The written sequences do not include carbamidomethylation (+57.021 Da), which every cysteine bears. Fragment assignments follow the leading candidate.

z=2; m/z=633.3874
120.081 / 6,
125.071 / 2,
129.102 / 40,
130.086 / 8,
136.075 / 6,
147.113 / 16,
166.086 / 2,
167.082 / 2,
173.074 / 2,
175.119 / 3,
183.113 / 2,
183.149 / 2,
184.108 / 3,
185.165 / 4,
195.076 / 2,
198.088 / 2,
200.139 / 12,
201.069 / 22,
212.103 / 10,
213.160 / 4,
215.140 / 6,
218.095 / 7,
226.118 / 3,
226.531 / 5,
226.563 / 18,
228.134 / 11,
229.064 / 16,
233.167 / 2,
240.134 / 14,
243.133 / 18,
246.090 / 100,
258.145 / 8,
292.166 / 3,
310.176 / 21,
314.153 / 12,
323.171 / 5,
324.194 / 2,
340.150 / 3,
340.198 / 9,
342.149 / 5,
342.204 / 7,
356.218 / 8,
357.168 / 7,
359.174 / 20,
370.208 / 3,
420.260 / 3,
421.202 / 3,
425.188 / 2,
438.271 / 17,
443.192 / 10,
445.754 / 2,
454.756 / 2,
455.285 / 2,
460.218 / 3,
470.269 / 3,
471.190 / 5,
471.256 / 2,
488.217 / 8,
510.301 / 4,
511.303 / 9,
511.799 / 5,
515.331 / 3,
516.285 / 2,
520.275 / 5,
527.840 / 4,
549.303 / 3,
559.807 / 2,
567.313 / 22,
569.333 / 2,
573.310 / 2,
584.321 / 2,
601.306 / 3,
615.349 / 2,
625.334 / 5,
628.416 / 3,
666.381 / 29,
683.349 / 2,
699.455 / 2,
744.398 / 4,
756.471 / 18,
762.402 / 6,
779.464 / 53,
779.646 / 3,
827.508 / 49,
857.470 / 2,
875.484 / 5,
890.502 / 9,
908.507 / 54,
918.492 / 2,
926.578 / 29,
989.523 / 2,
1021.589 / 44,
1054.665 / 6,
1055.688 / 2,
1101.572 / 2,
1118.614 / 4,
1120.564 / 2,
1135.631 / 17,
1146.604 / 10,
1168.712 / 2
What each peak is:
mz,ion
827.508,y9+
926.578,y10+
756.471,y8+
212.103,b2+
340.198,b3+
1054.665,y11+
323.171,b3-NH3+
510.301,b5+
527.840,y11++
515.331,y5+
175.119,y1+
184.108,a2+
628.416,y6+
699.455,y7+
195.076,b2-NH3+
455.285,y10-NH3++
1168.712,y12+
Best candidate: PNKVAGALAGVIR
Estimated confidence: 99%
Not ruled out: none found
Molecular formula: C56H100N18O15 | Matched intensity: 16% | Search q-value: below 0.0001 | Source protein: Stage V sporulation protein S (Ferpe_1257, H9UCU4) | Protein positions: 12-24 | Protein's organism: Fervidobacterium pennivorans | Neutral mass: 1264.760 Da

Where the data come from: The sample originates from Fervidobacterium pennivorans DSM 9078. Sample conditions: strain: DSM 9078; genome: CP003260. Peptides were produced with trypsin as the protease. Acquisition instrument: Orbitrap Exploris 480.